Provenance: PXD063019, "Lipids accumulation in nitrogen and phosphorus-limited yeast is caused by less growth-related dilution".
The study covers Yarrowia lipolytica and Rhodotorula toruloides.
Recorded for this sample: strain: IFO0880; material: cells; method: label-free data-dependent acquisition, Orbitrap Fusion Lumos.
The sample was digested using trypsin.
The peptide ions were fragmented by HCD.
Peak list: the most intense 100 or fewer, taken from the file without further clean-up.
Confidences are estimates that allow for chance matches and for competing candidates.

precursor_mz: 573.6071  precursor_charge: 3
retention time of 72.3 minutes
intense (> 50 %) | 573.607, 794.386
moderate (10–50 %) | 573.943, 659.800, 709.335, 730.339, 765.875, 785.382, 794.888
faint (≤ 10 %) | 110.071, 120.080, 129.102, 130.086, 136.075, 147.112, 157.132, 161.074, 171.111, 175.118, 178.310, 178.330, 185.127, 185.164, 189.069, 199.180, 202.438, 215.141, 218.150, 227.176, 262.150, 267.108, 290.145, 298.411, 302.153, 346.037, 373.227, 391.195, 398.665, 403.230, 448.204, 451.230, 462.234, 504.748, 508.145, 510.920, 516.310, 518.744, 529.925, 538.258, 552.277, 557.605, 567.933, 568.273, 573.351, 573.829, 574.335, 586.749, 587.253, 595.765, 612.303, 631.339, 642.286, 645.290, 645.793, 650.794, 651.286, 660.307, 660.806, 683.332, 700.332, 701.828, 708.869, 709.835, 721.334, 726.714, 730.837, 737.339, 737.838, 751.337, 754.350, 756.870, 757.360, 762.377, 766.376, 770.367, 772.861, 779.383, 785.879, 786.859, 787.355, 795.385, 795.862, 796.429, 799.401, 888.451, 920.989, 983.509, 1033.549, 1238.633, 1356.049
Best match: MGLVQDAAVLASSGYAK plus a calcium ion in place of two protons (+37.947 Da), site not determined
Estimated confidence: 0.90
Annotated peaks:
* 129.102 = y(1)-H2O
* 130.086 = y(1)-NH3
* 136.075 = immonium Y
* 147.112 = y(1)
* 157.132 = int(LA-CO)
* 161.074 = a(2)
* 171.111 = int(GL)
* 185.127 = int(LA)
* 189.069 = b(2)
* 218.150 = y(2)
* 302.153 = b(3)
* 510.920 = y(15)^3
* 529.925 = y(16)^3
* 567.933 = parent-NH3^3
* 573.607 = parent^3
* 573.943 = parent^3 13C
* 587.253 = y(12)-NH3^2
* 595.765 = y(12)^2
* 612.303 = y(6)
* 650.794 = y(13)-H2O^2
* 651.286 = y(13)-NH3^2
* 659.800 = y(13)^2
* 660.307 = y(13)^2 13C
* 660.806 = y(13)^2 13C2
* 683.332 = y(7)
* 700.332 = y(14)-H2O^2
* 709.335 = y(14)^2
* 709.835 = y(14)^2 13C
* 756.870 = y(15)-H2O^2
* 757.360 = y(15)-NH3^2
* 765.875 = y(15)^2
* 766.376 = y(15)^2 13C
* 785.382 = y(16)-H2O^2
* 785.879 = y(16)-H2O^2 13C
* 794.386 = y(16)^2
* 794.888 = y(16)^2 13C
* 795.385 = y(16)^2 13C2